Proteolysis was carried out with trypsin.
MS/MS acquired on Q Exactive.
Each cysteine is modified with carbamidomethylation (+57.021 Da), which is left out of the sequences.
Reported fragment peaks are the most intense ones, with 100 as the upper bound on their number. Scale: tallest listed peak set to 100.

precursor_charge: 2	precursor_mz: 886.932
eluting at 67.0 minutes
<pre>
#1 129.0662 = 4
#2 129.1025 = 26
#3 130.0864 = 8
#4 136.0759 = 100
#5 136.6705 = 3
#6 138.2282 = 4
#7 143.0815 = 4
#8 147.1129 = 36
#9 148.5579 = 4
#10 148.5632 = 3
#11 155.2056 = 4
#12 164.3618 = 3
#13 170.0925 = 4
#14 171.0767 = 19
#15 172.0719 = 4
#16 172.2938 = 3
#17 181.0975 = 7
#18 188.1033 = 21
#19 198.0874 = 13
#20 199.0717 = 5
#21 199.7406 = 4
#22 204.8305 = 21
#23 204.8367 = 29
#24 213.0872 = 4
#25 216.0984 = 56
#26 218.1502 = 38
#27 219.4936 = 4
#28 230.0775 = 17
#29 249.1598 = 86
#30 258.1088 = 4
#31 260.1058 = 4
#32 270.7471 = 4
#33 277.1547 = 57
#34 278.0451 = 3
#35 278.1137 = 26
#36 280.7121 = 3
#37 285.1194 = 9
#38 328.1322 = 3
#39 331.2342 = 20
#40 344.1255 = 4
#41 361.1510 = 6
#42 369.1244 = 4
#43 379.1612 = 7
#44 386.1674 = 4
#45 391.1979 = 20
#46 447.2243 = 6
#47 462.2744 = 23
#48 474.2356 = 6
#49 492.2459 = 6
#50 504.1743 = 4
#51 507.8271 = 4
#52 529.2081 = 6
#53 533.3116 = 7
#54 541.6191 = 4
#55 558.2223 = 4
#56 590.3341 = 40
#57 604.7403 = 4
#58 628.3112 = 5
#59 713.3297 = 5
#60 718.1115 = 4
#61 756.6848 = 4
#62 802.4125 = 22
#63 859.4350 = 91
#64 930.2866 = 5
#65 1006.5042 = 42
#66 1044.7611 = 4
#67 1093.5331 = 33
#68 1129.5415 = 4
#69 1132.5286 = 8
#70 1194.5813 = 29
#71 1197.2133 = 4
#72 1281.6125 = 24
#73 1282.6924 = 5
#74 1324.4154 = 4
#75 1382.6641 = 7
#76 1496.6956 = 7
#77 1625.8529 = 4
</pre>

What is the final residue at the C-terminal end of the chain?
The residue is lysine (K).

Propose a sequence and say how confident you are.
LYNTSTSFGPDGAMLAK (99%)

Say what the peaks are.
y1+ 147.1129; y2+ 218.1502; y3+ 331.2342; y4+ 462.2744; y5+ 533.3116; y6+ 590.3341; y8+ 802.4125; y9+ 859.4350; y10+ 1006.5042; y11+ 1093.5331; y12+ 1194.5813; y13+ 1281.6125; y14+ 1382.6641; y15+ 1496.6956; b2+ 277.1547; b3+ 391.1979; b4+ 492.2459; y1-H2O+ 129.1025; y1-NH3+ 130.0864; b4-H2O+ 474.2356; a2+ 249.1598; GA internal 129.0662; NT-CO internal 188.1033; NT-H2O internal 198.0874; PD internal 213.0872; NT internal 216.0984; GAM internal 260.1058; YN internal 278.1137; YNT-H2O internal 361.1510; YNT internal 379.1612; Imm-Y 136.0759

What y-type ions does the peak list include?
y1, y2, y3, y4, y5, y6, y8, y9, y10, y11, y12, y13, y14 and y15.